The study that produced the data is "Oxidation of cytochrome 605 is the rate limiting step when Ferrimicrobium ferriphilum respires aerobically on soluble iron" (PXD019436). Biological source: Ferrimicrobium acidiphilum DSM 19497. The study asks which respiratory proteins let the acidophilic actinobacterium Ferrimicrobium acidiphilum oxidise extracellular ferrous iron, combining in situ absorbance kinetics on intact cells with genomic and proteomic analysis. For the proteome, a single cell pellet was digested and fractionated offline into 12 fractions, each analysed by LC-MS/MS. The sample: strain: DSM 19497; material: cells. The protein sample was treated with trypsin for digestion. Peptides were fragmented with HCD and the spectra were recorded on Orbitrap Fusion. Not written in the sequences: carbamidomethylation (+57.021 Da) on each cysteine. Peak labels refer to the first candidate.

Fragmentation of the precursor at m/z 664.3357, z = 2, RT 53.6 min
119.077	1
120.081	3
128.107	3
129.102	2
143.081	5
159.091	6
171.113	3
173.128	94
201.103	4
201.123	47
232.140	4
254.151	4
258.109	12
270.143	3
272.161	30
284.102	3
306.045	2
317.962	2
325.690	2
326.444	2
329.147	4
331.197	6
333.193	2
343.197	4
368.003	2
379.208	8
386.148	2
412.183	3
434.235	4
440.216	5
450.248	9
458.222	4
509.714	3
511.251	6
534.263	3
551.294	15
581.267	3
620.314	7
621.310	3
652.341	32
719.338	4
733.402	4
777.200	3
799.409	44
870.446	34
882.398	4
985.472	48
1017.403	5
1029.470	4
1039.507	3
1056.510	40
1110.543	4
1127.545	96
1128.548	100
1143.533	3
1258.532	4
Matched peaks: 232.14 is y2+, 379.21 is y3+, 450.25 is y4+, 551.29 is y5+, 652.34 is y6+, 799.41 is y7+, 870.45 is y8+, 985.47 is y9+, 1056.51 is y10+, 1127.55 is y11+, 201.12 is b2+, 272.16 is b3+, 343.20 is b4+, 458.22 is b5+, 534.26 is y5-NH3+, 254.15 is b3-H2O+, 440.22 is b5-H2O+, 511.25 is b6-H2O+, 173.13 is a2+, 143.08 is AA internal, 171.11 is VA internal, 258.11 is AAD internal, 329.15 is AADA internal, 120.08 is F immonium, 1128.55 is y11+ iso1
Rank 1: TVAADAFTTAFGR (confidence 99%)
Mods: none
Precursor error: +0.0 ppm
Matched intensity: 86%
Cleavages seen: 10 of 12
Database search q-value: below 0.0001
Protein: N-acetylglucosaminyl-diphospho-decaprenol L-rhamnosyltransferase (wbbL1, A0A0D8FXU0)
Location: 861-873